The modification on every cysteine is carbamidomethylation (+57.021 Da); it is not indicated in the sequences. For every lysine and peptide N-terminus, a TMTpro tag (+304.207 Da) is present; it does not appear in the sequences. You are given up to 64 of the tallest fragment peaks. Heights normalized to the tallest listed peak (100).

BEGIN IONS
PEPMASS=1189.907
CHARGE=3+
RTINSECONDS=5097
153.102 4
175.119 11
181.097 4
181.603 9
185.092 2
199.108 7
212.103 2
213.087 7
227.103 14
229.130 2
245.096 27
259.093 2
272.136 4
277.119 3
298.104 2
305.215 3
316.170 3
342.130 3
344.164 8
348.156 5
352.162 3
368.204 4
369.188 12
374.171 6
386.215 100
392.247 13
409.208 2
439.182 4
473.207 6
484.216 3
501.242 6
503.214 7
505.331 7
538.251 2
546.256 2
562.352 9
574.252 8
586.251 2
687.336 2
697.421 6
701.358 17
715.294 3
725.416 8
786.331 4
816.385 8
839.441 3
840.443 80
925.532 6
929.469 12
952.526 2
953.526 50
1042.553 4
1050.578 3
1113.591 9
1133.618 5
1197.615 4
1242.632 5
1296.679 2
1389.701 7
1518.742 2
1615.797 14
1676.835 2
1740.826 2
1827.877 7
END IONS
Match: SLGYDLPM(+15.99)VEEGEPDPEFEAILDTVDPNR
Match probability: 0.99
Modified residues: oxidation on M8
Elemental formula: C150[13C]7H240N34[15N]2O56S
Monoisotopic mass: 3566.6935 Da
Matched intensity: 93%
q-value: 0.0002
From protein: Spectrin alpha chain, non-erythrocytic 1 (Sptan1, P16546)
Location: 2354-2382
Matched peaks: 175.119 y1; 185.092 internal PD-28; 199.108 internal EP-28; 212.103 internal PN; 213.087 internal PD; 227.103 internal EP; 245.096 internal PM(+15.99); 259.093 internal EE; 272.136 y2-17; 277.119 internal EF; 305.215 tag ion; 342.130 internal EPD; 344.164 internal PM(+15.99)V; 348.156 internal FEA; 368.204 y3-18; 369.188 y3-17; 374.171 internal PEF; 386.215 y3; 392.247 b1; 439.182 internal EPDP; 473.207 internal DLPM(+15.99); 484.216 y4-17; 501.242 y4; 503.214 internal PEFE; 505.331 b2; 562.352 b3; 574.252 internal PEFEA; 586.251 internal PDPEF; 687.336 internal PEFEAI; 697.421 a4; 701.358 y6; 715.294 internal PDPEFE; 725.416 b4; 816.385 y7; 840.443 b5; 925.532 a6; 929.469 y8; 953.526 b6; 1042.553 y9; 1050.578 b7; 1113.591 y10; 1133.618 b8-64; 1197.615 b8; 1242.632 y11; 1296.679 b9; 1389.701 y12; 1518.742 y13; 1615.797 y14; 1676.835 b13-64; 1740.826 b13; 1827.877 y16

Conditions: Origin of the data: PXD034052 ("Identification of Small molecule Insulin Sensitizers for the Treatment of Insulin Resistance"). The sample was prepared from Mus musculus. The peptides result from digestion with trypsin. Fragmentation was carried out by HCD, with Orbitrap Eclipse as the instrument.